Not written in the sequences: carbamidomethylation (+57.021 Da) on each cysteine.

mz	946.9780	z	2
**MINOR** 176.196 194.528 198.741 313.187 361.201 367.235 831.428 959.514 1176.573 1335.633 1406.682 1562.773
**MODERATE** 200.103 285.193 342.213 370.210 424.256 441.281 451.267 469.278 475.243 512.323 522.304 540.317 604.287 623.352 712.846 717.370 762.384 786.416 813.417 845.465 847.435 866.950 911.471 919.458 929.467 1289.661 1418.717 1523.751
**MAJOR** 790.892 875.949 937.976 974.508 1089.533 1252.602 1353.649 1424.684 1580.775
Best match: AAGLGVATYDEKLENWR (prob. 99%)
Modifications: none
Calculated monoisotopic mass: 1891.9428 Da
Cleavages seen: 15 of 16
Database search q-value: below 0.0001
From protein: p-aminobenzoate N-oxygenase AurF (FEAC_14740, A0A0D8FUP8)
Taxon: Ferrimicrobium acidiphilum
Residues the ladder does not order: W16-R17
Explained peaks: 1424.68: y11+; 1353.65: y10+; 1580.78: y13+; 1252.60: y9+; 937.98: precursor-H2O++; 1089.53: y8+; 790.89: y13++; 974.51: y7+; 875.95: y15++; 469.28: b6+; 441.28: a6+; 717.37: y5+; 712.85: y11++; 1523.75: y12+; 762.38: y12++; 845.47: y6+; 1418.72: b14+; 604.29: y4+; 847.44: y14++; 370.21: b5+; 285.19: a4+; 475.24: y3+; 522.30: b7-H2O+; 911.47: y16++; 786.42: b9-H2O+; 451.27: b6-H2O+; 512.32: a7+; 342.21: a5+; 200.10: b3+; 623.35: b8-H2O+; 540.32: b7+; 919.46: b10+; 1406.68: y11-H2O+; 313.19: b4+; 1335.63: y10-H2O+; 1562.77: y13-H2O+; 361.20: y2+

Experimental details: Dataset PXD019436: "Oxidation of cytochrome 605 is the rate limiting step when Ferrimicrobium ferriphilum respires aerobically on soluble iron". Taxonomy: Ferrimicrobium acidiphilum DSM 19497. Conditions of this sample: strain: DSM 19497; material: cells. Proteins were cut into peptides with trypsin. Acquisition: HCD on Orbitrap Fusion.